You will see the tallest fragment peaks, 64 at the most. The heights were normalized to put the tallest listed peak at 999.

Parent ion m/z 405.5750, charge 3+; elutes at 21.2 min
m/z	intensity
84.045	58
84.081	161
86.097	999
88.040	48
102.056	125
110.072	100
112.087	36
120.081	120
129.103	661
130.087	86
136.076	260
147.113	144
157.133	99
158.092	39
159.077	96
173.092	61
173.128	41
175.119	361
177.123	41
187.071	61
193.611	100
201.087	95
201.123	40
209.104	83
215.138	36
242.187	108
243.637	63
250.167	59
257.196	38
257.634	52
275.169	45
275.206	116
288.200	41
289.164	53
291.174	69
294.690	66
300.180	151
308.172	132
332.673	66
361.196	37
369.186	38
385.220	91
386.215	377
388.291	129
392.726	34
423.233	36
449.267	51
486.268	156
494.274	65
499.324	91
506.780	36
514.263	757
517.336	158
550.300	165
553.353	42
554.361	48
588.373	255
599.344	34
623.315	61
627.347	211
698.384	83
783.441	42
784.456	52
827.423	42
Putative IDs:
1. LRDEIAELKK [99%]
Modified residues: none
Elemental formula: C53H95N15O17
Error: +0.1 ppm
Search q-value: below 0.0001
Protein match: UvrABC system protein B (uvrB, Q0RGY6)
Position in protein: 705-714
Taxon: Frankia alni
Labelled peaks: 84.05 (imm(E-H2O)), 84.08 (imm(K-NH3)), 86.10 (imm(L/I)), 88.04 (imm(D)), 102.06 (imm(E)), 112.09 (imm(R-NH3)), 129.10 (y1-H2O), 130.09 (y1-NH3), 147.11 (y1), 173.09 (int AE-CO), 201.09 (int AE), 242.19 (int LK), 250.17 (y4-H2O++), 257.20 (y2-H2O), 257.63 (b4++), 275.21 (y2), 294.69 (y5++), 385.22 (b3), 388.29 (y3), 486.27 (a4), 499.32 (y4-H2O), 514.26 (b4), 517.34 (y4), 588.37 (y5), 627.35 (b5), 698.38 (b6), 827.42 (b7)

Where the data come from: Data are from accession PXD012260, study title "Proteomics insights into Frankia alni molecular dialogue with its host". The sample was obtained from Frankia alni ACN14a. Recorded for this sample: strain: ACN14a. The protease used was trypsin. The peptides were measured on Q Exactive.